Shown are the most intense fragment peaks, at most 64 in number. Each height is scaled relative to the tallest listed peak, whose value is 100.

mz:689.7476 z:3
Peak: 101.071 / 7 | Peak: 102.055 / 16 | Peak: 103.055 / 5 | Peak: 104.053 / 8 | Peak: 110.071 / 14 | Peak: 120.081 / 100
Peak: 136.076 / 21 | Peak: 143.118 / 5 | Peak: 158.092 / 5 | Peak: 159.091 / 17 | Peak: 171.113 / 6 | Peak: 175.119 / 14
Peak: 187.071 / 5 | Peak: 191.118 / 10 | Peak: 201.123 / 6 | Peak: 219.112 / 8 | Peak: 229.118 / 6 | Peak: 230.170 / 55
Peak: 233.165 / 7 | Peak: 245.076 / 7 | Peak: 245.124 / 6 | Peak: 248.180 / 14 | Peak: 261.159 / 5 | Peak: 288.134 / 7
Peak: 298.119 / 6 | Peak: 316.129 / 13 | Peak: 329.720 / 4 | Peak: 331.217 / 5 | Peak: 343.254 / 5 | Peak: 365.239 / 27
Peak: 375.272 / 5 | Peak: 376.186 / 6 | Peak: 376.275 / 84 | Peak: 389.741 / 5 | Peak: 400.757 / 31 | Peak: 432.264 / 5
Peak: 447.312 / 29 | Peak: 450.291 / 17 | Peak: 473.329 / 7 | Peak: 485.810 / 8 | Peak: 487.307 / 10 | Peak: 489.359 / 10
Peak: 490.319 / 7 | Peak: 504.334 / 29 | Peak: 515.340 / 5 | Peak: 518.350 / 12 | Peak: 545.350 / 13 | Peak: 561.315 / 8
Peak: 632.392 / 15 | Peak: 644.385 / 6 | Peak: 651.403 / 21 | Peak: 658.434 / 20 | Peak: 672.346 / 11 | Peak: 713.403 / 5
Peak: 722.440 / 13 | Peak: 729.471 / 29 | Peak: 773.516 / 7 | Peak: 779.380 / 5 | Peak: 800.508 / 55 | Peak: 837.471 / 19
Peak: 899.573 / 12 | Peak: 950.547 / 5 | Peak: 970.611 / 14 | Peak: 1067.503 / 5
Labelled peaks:
immonium Q 101.071
immonium F 120.081
int. AV-CO 143.118
int. AV 171.113
int. DA 187.071
int. AF-CO 191.118
int. LD-CO 201.123
int. AF 219.112
int. LD 229.118
whole tag 230.170
int. FL-CO 233.165
int. FL 261.159
b_1 331.217
int. FLD 376.186
y_1 376.275
b_2 432.264
y_2-NH3 487.307
y_2 504.334
b_3 545.350
y_3 651.403
b_4 658.434
y_4 722.440
b_5 729.471
b_6 800.508
y_5 837.471
b_7 899.573
y_6 950.547
b_8 970.611
Assignment: (+229.16)-TTILAAVAFLDAFQK(+229.16)
How sure: 99%
Modified residues: a TMT 6/10/11-plex tag on the N-terminus and a TMT 6/10/11-plex tag on K15
Formula: C92[13C]8H161N19[15N]2O25
Precursor mass error: +1.4 ppm
Intensity explained: 59%
Cleavages seen: 14 of 14
From protein: MTSS I-BAR domain containing 2a (MTSS2, I3JW60)
Order not fixed by the main ion series: none

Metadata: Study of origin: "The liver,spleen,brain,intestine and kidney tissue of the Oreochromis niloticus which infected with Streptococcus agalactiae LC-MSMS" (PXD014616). The sample derives from Oreochromis niloticus niloticus. Sample details: fraction: 10. For digestion, trypsin was used. MS/MS on Q Exactive, fragmentation by HCD.